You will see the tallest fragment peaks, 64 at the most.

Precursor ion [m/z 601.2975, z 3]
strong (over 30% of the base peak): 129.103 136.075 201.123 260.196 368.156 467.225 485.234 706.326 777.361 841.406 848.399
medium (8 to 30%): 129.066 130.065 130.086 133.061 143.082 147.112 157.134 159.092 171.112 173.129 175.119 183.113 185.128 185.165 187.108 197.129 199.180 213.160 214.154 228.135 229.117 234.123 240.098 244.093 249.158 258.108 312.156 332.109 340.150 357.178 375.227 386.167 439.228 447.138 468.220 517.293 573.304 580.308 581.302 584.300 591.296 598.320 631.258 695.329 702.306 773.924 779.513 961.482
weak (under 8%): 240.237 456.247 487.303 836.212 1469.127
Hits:
* EQQVIDQLAADSEDLK, 0.99
Modified residues: none
Chemical formula: C75H124N20O31
Monoisotopic mass: 1800.8741 Da
Precursor error: -1.9 ppm
Matched intensity: 67%
Order taken from the database: E1-Q2, D6-Q7, S12-E13
Annotation: {"y8": 848.399, "y7": 777.361, "b3-H2O": 368.156, "y6": 706.326, "b4-H2O": 467.225, "y1-H2O": 129.103, "b4": 485.234, "int ID-CO": 201.123, "b7": 841.406, "y2": 260.196, "int DQ": 244.093, "y5": 591.296, "b5": 598.320, "y1": 147.112, "b2-H2O": 240.098, "int IDQ": 357.178, "b5-H2O": 580.308, "b3": 386.167, "int DSE": 332.109, "y9": 961.482, "int LA": 185.128, "int VI-CO": 185.165, "y3": 375.227, "int AA": 143.082, "int QV": 228.135, "int DSED": 447.138, "int ID": 229.117, "b2": 258.108, "int LA-CO": 157.134, "y1-NH3": 130.086, "int VI": 213.160, "b6-H2O": 695.329, "int QVID": 456.247}

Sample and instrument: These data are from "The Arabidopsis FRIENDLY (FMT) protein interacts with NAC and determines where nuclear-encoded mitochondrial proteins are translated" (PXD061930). The sample was sourced from Arabidopsis thaliana. Experimental condition: material: seedlings; time: 8 days growth, 6 h biotin labelling; medium: liquid medium; extract: streptavidin-purified biotinylated proteins, on-bead trypsin digest. Proteolysis was carried out with trypsin. These spectra were measured on Q Exactive Plus.